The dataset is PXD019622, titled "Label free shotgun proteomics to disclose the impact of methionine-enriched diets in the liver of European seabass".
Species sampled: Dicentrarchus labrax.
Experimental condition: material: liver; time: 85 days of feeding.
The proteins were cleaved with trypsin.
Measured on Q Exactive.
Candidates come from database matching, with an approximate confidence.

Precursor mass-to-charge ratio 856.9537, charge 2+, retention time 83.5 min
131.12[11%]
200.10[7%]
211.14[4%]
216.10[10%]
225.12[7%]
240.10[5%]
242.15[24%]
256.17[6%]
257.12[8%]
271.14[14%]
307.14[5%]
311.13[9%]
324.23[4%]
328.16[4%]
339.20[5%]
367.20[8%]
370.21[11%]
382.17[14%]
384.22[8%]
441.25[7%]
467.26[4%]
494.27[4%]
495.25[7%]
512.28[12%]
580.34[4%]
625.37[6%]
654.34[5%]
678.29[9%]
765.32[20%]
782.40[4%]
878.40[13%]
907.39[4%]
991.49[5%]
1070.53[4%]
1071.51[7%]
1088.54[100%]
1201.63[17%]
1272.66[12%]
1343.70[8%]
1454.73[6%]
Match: LQQAALPLLSNEQC(cam)K 99%
Modifications: carbamidomethylation on C14
Formula: C73H125N21O24S
Share of listed intensity explained: 82%
Backbone bonds with an ion: 10 of 14
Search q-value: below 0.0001
Taxon: Dicentrarchus labrax
Neutral mass: 1711.893 Da
Peak labels: 200.10: int. QA; 211.14: int. LP; 225.12: b2-NH3; 242.15: b2; 256.17: int. AAL; 257.12: int. QQ; 271.14: int. QAA; 307.14: y2; 324.23: int. LPL; 328.16: int. QQA; 370.21: b3; 384.22: int. QAAL; 441.25: b4; 494.27: b5-H2O; 495.25: b5-NH3; 512.28: b5; 625.37: b6; 654.34: int. PLLSNE; 678.29: y5; 765.32: y6; 878.40: y7; 991.49: y8; 1070.53: y9-H2O; 1071.51: y9-NH3; 1088.54: y9; 1201.63: y10; 1272.66: y11; 1343.70: y12; 1454.73: y13-NH3